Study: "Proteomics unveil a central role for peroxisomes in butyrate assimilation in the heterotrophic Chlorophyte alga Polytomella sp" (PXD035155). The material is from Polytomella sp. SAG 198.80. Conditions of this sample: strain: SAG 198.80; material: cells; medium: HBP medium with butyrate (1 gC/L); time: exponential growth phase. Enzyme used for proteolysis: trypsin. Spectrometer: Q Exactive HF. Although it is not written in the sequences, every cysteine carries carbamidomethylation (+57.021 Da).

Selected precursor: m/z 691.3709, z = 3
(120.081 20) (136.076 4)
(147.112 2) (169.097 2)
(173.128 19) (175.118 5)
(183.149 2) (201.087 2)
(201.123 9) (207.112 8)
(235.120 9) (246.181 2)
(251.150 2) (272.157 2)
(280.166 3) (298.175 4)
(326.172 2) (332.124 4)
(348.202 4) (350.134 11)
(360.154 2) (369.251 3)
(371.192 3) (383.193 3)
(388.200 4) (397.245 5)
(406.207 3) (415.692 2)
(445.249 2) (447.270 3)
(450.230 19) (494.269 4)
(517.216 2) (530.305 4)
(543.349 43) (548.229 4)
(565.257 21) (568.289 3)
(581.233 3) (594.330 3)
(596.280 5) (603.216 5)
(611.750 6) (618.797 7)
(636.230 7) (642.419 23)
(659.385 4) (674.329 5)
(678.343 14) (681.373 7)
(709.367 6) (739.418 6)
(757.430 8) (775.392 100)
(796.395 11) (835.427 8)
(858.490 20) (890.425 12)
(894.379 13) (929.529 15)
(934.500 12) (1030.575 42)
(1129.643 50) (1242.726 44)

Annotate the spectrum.
147.112  y1 +K
246.181  y2 +V
543.349  y5 +PSL
642.419  y6 +V
858.490  y8 +TD
929.529  y9 +A
1030.575  y10 +T
1129.643  y11 +V
1242.726  y12 +L
350.134  b3 +FSD
415.692  b7(2+)
332.124  b3-18
207.112  a2
173.128  int VT-28
201.123  int VT
235.120  int PH
251.150  int HL
280.166  int PSL-18
298.175  int PSL
348.202  int PHL
397.245  int VPSL
447.270  int PHLV
120.081  imm F

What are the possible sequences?
FSDVFPHLVTATDVPSLVK, probability 99%

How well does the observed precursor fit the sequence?
m/z calculated: 691.3736. Resulting error: -3.9 ppm.

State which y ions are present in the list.
y1, y2, y5, y6, y8, y9, y10, y11 and y12.

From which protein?
Probable N-acetyl-gamma-glutamyl-phosphate reductase, chloroplastic (PPAR00522_LOCUS6612, A0A7S0URU5, Polytomella parva), residues 74 to 92.

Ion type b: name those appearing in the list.
b3 and b7.